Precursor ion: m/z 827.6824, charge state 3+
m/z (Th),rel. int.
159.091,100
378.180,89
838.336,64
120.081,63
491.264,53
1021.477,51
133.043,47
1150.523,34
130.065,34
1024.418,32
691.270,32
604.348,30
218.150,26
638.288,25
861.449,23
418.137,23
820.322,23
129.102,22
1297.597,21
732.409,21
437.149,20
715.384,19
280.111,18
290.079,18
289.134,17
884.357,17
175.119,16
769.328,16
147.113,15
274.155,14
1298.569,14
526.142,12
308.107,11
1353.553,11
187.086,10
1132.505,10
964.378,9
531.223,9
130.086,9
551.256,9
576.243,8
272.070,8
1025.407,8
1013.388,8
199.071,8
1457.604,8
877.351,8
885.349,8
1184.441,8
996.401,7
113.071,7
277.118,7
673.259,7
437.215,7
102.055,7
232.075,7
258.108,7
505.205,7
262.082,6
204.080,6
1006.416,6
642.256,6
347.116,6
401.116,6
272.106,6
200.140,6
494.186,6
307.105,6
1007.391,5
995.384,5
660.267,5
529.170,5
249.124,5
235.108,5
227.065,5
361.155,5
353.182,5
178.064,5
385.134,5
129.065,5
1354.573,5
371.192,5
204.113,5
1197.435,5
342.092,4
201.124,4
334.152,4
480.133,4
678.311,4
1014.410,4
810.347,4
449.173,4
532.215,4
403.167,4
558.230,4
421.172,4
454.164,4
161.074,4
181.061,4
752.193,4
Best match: C(+57.02)KESADFWC(+57.02)FEC(+57.02)EQLLC(+57.02)AK
Posterior probability: 99%
Mods: carbamidomethylation on C1, carbamidomethylation on C9, carbamidomethylation on C12 and carbamidomethylation on C17
Error: -0.6 ppm
Explained intensity: 73%
Bonds covered: 16 of 18
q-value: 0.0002
Neutral mass: 2480.025 Da
Order not fixed by the main ion series: C1-K2, E3-S4
Explained peaks:
- 147.11: y1
- 218.15: y2
- 378.18: y3
- 491.26: y4
- 604.35: y5
- 732.41: y6
- 861.45: y7
- 1021.48: y8
- 1150.52: y9
- 1297.60: y10
- 289.13: b2
- 505.21: b4
- 576.24: b5
- 691.27: b6
- 838.34: b7
- 1024.42: b8
- 1184.44: b9
- 129.10: y1-H2O
- 130.09: y1-NH3
- 200.14: y2-H2O
- 201.12: y2-NH3
- 361.16: y3-NH3
- 715.38: y6-NH3
- 1132.51: y9-H2O
- 272.11: b2-NH3
- 558.23: b5-H2O
- 280.11: b5-NH3(2+)
- 673.26: b6-H2O
- 820.32: b7-H2O
- 1006.42: b8-H2O
- 1007.39: b8-NH3
- 133.04: a1
- 810.35: a7
- 204.08: C(+57.02)A-CO internal
- 232.08: C(+57.02)A internal
- 249.12: FE-CO internal
- 258.11: EQ internal
- 272.07: EC(+57.02)-H2O internal
- 277.12: FE internal
- 290.08: EC(+57.02) internal
- 308.11: C(+57.02)F internal
- 334.15: FW internal
- 347.12: WC(+57.02) internal
- 353.18: EQL-H2O internal
- 371.19: EQL internal
- 418.14: C(+57.02)EQ internal
- 421.17: SADF internal
- 437.15: C(+57.02)FE internal
- 494.19: FWC(+57.02) internal
- 531.22: C(+57.02)EQL internal
- 102.06: imm(E)
- 120.08: imm(F)
- 159.09: imm(W)

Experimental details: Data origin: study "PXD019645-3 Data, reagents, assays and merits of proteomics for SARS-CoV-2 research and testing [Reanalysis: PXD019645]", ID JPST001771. Conditions of this sample: material: cells. Proteolysis: trypsin. Instrument | Orbitrap Fusion Lumos.